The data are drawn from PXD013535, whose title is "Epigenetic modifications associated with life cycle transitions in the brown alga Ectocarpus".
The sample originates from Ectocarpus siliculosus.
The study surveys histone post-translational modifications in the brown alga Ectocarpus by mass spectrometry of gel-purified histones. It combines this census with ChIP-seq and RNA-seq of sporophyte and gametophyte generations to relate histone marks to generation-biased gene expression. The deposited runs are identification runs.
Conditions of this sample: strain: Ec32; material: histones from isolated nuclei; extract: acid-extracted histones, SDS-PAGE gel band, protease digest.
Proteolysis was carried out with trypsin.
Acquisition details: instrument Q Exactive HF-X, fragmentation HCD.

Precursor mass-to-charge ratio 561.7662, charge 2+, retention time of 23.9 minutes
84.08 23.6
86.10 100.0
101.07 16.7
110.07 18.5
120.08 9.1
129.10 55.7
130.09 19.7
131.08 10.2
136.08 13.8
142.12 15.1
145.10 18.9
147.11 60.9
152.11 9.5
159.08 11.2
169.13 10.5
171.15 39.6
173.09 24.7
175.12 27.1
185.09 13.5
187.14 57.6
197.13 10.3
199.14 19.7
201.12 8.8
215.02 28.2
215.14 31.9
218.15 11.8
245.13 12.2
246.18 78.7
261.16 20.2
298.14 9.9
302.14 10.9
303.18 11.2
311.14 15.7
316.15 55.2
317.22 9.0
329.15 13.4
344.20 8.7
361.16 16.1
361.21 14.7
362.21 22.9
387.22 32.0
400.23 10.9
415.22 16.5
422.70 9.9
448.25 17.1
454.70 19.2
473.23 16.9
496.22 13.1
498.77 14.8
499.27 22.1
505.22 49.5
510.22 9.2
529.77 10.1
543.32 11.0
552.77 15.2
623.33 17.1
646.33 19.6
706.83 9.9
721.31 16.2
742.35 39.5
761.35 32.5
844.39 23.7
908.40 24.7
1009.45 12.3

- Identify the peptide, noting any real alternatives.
  #1 LTM[Oxidation]DFHTNK (confident, 99%)

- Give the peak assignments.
  86.10 (L/I immonium) | 147.11 (y1+) | 187.14 (a2+) | 129.10 (y1-H2O+) | 505.22 (y8++) | 761.35 (y6+) | 215.14 (b2+) | 908.40 (y7+) | 844.39 (y7-CH4SO+) | 84.08 (K-NH3 immonium) | 362.21 (y3+) | 499.27 (y4+) | 261.16 (y2+) | 130.09 (y1-NH3+) | 646.33 (y5+) | 454.70 (y7++) | 110.07 (H immonium) | 473.23 (y8-CH4SO++) | 552.77 (precursor-H2O++) | 496.22 (y8-H2O++) | 1009.45 (y8+) | 197.13 (b2-H2O+) | 529.77 (precursor-CH4SO++) | 422.70 (y7-CH4SO++) | 120.08 (F immonium)

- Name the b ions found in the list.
  b2.

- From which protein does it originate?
  40S ribosomal protein S17 (Esi_0035_0049, D7FYT5), residues 23 to 31.